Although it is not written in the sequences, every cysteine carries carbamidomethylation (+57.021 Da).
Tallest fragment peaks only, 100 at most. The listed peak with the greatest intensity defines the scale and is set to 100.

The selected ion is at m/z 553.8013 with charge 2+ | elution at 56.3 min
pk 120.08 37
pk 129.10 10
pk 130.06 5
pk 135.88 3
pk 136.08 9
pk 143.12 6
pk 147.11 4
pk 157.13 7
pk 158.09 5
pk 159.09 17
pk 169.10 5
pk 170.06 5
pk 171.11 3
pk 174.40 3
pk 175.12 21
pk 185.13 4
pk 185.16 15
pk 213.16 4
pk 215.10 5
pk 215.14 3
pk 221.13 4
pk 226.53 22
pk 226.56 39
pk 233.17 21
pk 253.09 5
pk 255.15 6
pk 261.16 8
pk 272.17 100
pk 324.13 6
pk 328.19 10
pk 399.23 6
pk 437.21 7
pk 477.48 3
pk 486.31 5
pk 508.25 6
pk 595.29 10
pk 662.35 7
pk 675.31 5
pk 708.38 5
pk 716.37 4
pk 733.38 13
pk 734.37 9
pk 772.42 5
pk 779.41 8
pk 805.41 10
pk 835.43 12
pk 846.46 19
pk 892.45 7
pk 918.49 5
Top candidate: VDLALAHDPR
Match confidence: very strong
Could also be: none
Modified residues: none | Elemental formula: C48H79N15O15 | Monoisotopic mass: 1105.5880 Da | Precursor mass error: +0.0 ppm | Intensity explained: 37% | Backbone bonds with an ion: 6 of 9 | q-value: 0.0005 | Neutral mass: 1105.588 Da | Specificity: one end was not made by the enzyme
Identified fragments:
272.17 → y2
175.12 → y1
835.43 → b8
328.19 → b3
595.29 → y5
779.41 → y7
437.21 → internal-LAHD
255.15 → y2-NH3
324.13 → internal-AHD
399.23 → b4
215.10 → b2
158.09 → y1-NH3
708.38 → y6

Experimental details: This sample is of Fomitopsis pinicola origin. Proteins run briefly into SDS-PAGE, excised as a single band, trypsin digested; peptides analysed by LC-MS/MS on an Orbitrap (Q-Exactive HF / Exploris 480). The digesting enzyme was trypsin. MS instrument: Orbitrap Exploris 480.